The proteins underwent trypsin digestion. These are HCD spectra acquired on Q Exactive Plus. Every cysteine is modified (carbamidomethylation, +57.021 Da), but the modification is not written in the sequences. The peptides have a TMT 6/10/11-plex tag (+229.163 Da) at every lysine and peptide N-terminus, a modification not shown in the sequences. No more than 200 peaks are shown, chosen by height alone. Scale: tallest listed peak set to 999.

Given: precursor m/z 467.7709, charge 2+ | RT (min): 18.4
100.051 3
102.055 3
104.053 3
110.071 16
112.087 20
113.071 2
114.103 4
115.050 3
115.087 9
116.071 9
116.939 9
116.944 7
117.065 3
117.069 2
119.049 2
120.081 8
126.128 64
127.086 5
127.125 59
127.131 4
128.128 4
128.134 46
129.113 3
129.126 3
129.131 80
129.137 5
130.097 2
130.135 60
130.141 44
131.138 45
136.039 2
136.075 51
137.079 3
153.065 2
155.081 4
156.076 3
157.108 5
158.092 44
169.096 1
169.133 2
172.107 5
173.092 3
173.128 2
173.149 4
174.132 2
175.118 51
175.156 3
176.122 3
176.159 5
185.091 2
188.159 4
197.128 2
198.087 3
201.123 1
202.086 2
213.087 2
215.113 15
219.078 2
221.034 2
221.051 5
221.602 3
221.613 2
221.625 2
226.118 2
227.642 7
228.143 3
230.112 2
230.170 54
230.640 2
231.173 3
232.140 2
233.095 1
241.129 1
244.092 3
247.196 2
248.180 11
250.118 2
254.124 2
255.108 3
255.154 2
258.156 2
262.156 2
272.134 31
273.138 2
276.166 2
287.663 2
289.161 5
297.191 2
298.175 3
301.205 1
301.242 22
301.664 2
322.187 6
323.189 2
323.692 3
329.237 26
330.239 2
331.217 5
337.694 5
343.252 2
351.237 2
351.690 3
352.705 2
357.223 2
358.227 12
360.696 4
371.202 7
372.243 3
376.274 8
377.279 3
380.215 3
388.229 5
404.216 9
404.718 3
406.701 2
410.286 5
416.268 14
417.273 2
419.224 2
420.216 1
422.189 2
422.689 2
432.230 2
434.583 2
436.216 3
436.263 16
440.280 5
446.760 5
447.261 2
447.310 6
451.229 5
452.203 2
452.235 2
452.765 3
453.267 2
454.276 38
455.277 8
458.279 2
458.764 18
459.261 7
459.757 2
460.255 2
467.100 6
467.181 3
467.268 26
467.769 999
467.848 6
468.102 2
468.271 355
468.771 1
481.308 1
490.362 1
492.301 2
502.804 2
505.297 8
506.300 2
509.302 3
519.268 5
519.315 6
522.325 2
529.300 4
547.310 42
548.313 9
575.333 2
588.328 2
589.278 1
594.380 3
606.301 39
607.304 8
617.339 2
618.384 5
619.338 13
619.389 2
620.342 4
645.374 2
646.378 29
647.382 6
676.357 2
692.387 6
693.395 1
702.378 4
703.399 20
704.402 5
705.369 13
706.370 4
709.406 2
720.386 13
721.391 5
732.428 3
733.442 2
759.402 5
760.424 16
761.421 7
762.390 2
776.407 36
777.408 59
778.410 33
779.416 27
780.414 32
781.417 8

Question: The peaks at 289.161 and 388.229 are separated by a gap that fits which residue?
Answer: A residue mass of 99.068, that of valine (V), matches the observed gap of 99.068.

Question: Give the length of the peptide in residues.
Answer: Residues: 7.

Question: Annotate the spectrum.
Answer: 175.12 (y1 +R), 232.14 (y2 +G), 289.16 (y3 +G), 388.23 (y4 +V), 519.27 (y5 +M), 606.30 (y6 +S), 329.24 (b1 +V), 416.27 (b2 +S), 547.31 (b3 +M), 646.38 (b4 +V), 703.40 (b5 +G), 760.42 (b6 +G), 157.11 (y1-H2O), 158.09 (y1-NH3), 215.11 (y2-NH3), 272.13 (y3-NH3), 371.20 (y4-NH3), 589.28 (y6-NH3), 529.30 (b3-H2O), 301.24 (a1), 519.32 (a3), 618.38 (a4), 732.43 (a6), 458.76 (parent-H2O^2), 467.77 (parent^2), 104.05 (imm. M), 112.09 (imm. R-NH3), 129.11 (imm. R), 230.17 (cleaved tag), 126.13 (reporter), 127.13 (reporter), 127.13 (reporter), 128.13 (reporter), 128.13 (reporter), 129.13 (reporter), 129.13 (reporter), 129.14 (reporter), 130.14 (reporter), 130.14 (reporter), 131.14 (reporter), 176.12 (y1 13C), 231.17 (cleaved tag 13C), 273.14 (y3-NH3 13C), 330.24 (b1 13C), 417.27 (b2 13C), 468.27 (parent^2 13C), 468.77 (parent^2 13C2), 548.31 (b3 13C), 607.30 (y6 13C), 619.39 (a4 13C), 647.38 (b4 13C), 704.40 (b5 13C), 761.42 (b6 13C)

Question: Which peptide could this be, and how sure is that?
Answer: VSMVGGR
Certainty: 99%